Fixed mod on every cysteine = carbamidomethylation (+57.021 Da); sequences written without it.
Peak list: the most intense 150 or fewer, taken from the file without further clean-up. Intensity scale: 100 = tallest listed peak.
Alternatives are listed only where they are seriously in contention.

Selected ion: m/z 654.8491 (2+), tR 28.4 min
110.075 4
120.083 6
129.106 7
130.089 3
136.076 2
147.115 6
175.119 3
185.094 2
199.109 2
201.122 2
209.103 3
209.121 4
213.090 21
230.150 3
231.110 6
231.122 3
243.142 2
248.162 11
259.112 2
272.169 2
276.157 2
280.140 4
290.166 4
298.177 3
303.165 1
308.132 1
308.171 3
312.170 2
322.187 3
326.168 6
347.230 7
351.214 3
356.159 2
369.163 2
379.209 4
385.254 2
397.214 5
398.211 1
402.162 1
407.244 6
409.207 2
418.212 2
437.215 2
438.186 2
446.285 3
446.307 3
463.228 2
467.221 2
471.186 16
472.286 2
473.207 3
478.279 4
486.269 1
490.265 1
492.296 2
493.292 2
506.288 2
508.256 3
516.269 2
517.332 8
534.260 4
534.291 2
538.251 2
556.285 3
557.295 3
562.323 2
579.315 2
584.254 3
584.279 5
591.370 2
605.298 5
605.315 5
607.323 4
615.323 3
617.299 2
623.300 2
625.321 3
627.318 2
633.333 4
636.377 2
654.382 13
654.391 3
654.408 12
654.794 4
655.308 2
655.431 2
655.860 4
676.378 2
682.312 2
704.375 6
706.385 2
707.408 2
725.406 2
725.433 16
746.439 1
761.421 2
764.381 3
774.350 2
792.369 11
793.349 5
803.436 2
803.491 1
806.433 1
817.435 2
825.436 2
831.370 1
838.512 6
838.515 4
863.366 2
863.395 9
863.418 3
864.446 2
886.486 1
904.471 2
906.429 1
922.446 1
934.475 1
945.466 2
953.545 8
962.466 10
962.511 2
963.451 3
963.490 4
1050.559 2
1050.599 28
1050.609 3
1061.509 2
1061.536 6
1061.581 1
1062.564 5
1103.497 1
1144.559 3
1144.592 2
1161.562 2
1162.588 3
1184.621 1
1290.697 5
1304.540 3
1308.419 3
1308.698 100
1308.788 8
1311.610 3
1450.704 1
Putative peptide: (pyro)-QFPDLAHAVVTK
Reliability: 99%
Alternatives: none close
PTMs: cyclisation to pyroglutamate on the N-terminus; Chemical formula: C61H93N15O17; Calculated monoisotopic mass: 1307.6874 Da; Share of listed intensity explained: 47%; Bond coverage: 9 of 11; Residues whose order the peaks leave open: Q1-F2, A6-H7
Ions assigned: 147.115 = y1 | 248.162 = y2 | 347.230 = y3 | 446.307 = y4 | 517.332 = y5 | 725.433 = y7 | 838.515 = y8 | 953.545 = y9 | 1050.599 = y10 | 259.112 = b2 | 356.159 = b3 | 471.186 = b4 | 584.279 = b5 | 792.369 = b7 | 863.395 = b8 | 962.466 = b9 | 1061.536 = b10 | 1162.588 = b11 | 230.150 = y2-18 | 636.377 = y6-18 | 707.408 = y7-18 | 774.350 = b7-18 | 945.466 = b9-17 | 1144.592 = b11-18 | 231.110 = a2 | 934.475 = a9 | 1308.698 = precursor | 280.140 = internal AHA | 308.171 = internal HAV | 322.187 = internal LAH | 379.209 = internal AHAV | 437.215 = internal DLAH | 120.083 = Imm-F

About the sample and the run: The sample originates from Taenia hydatigena. The study compares the proteomes of two parts of the larval cyst (Cysticercus tenuicollis) of the canine tapeworm Taenia hydatigena: the scolex (CS) and the cyst without the scolex (CWS). The cysts were collected from the mesentery of slaughtered sheep and profiled by label-free LC-MS/MS, with selected proteins validated by Western blotting. The enzyme used for digestion was trypsin. Instrument for these spectra: TripleTOF 5600.